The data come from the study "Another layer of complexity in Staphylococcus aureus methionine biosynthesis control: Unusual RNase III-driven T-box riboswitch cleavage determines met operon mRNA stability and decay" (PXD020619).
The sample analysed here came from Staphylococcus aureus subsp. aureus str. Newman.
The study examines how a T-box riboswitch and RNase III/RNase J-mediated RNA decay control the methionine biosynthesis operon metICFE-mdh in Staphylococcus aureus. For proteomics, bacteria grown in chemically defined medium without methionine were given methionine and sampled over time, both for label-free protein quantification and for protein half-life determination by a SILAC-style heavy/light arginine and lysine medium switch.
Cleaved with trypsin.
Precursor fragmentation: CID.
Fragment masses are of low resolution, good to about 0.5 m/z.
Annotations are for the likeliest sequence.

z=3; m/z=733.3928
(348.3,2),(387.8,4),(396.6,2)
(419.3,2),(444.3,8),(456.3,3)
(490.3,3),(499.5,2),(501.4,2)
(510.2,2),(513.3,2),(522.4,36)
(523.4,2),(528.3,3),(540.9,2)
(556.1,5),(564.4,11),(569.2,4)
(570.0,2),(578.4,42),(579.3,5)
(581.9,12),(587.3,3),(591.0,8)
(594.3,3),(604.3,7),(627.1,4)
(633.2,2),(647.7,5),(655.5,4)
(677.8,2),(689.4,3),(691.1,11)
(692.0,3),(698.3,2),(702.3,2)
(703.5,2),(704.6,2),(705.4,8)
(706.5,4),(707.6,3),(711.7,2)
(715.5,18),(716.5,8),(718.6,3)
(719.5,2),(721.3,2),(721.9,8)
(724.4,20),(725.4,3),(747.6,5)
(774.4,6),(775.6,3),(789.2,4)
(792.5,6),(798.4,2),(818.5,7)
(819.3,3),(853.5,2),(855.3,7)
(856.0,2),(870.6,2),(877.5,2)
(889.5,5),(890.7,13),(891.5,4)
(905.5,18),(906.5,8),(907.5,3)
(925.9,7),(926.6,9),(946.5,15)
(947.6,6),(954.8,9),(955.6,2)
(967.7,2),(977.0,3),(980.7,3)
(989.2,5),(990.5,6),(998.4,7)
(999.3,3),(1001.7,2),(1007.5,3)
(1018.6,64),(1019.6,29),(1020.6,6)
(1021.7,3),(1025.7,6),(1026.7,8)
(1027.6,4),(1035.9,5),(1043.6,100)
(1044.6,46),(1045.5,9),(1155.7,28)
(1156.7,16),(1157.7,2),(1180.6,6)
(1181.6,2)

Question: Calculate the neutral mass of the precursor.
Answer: 2197.157 Da = 3 × (m/z − 1.00728).

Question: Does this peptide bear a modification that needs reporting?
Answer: No modification to report.

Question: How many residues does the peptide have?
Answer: The peptide is 22 residues long.

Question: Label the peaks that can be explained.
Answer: 348.3: y4, 419.3: y5, 490.3: y6, 604.3: y7, 705.4: y8, 818.5: y9, 889.5: y10, 946.5: y11, 1043.6: y12, 522.4: y12++, 1180.6: y13, 528.3: b5, 792.5: b7, 905.5: b8, 1018.6: b9, 1155.7: b10, 578.4: b10++, 691.1: b13++, 890.7: b17++, 954.8: b19++, 581.9: y13-H2O++, 774.4: b7-H2O, 706.5: y8 M+1, 819.3: y9 M+1, 906.5: b8 M+1, 947.6: y11 M+1, 1019.6: b9 M+1, 1044.6: y12 M+1, 1156.7: b10 M+1, 1181.6: y13 M+1

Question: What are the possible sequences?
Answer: RSGLNYTILHPGALTNAAGSGK
Posterior probability: 99%

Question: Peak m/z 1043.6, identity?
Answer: At m/z 1043.6: y12, corresponding to the last 12 residues (PGALTNAAGSGK), charge 1+.

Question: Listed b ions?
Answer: b5, b7, b8, b9, b10, b13, b17 and b19.

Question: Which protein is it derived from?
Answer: Uncharacterized protein (NWMN_2048, A0A0H3KI18), residues 143 to 164.